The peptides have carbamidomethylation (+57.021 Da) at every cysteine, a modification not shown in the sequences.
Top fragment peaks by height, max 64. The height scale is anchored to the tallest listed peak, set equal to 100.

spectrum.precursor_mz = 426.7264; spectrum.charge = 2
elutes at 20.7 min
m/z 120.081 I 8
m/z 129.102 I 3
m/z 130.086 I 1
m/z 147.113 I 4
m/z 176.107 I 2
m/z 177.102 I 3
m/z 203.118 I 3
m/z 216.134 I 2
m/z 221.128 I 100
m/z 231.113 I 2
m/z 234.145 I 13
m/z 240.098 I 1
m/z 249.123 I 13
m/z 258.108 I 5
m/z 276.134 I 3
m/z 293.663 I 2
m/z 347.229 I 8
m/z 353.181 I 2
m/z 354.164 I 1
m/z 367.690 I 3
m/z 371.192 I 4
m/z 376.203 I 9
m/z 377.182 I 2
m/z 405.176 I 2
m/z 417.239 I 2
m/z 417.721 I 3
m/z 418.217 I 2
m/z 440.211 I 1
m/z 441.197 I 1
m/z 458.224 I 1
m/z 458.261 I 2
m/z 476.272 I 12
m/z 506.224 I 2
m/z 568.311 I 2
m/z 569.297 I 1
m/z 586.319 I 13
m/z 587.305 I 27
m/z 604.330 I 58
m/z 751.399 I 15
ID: TFQEISK, 0.99
Modified residues: none | Molecular formula: C38H61N9O13 | Error: -0.7 ppm | Share of listed intensity explained: 95% | Backbone bonds with an ion: 6 of 6 | Measured neutral mass: 851.438 Da | Residues the ladder does not order: none
Marked peaks: 221.128 a2, 604.330 y5, 587.305 y5-NH3, 751.399 y6, 586.319 y5-H2O, 249.123 b2, 234.145 y2, 476.272 y4, 376.203 y6++, 347.229 y3, 120.081 imm F, 258.108 int QE, 371.192 int QEI, 147.113 y1, 129.102 y1-H2O, 276.134 int FQ, 367.690 y6-NH3++, 417.721 p-H2O++, 216.134 y2-H2O, 405.176 int FQE, 353.181 int QEI-H2O, 458.261 y4-H2O, 293.663 y5-H2O++, 506.224 b4, 231.113 b2-H2O, 377.182 b3, 418.217 p-NH3++, 130.086 y1-NH3, 458.224 int QEIS, 240.098 int QE-H2O

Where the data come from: Experimental condition: run type: standard. Fragmentation mode: HCD. The peptides are synthetic standards.